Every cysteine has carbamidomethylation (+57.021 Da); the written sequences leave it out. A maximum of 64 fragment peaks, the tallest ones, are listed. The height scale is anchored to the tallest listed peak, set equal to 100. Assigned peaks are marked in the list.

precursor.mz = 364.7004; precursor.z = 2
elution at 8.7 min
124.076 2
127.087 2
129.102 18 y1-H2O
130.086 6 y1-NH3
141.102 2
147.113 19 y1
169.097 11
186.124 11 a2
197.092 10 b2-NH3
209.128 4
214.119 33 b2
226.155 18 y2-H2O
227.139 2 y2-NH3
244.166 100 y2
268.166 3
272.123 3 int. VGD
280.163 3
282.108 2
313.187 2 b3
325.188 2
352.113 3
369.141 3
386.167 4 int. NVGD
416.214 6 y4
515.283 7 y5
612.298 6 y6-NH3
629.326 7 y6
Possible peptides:
* VNVGDPK | 0.99
Elemental formula: C31H53N9O11
Theoretical neutral mass: 727.3865 Da
Explained intensity: 88%
From protein: Complement C2 (C2, P06681)
Position in protein: 520-526
Neutral mass: 727.386 Da
Order taken from the database: G4-D5

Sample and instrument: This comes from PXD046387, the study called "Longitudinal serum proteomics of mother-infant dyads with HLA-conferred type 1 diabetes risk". Species: Homo sapiens. Conditions of this sample: material: serum; clinical group: HLA-conferred type 1 diabetes risk. Protease used: trypsin. Data were collected with HCD fragmentation on Q Exactive HF.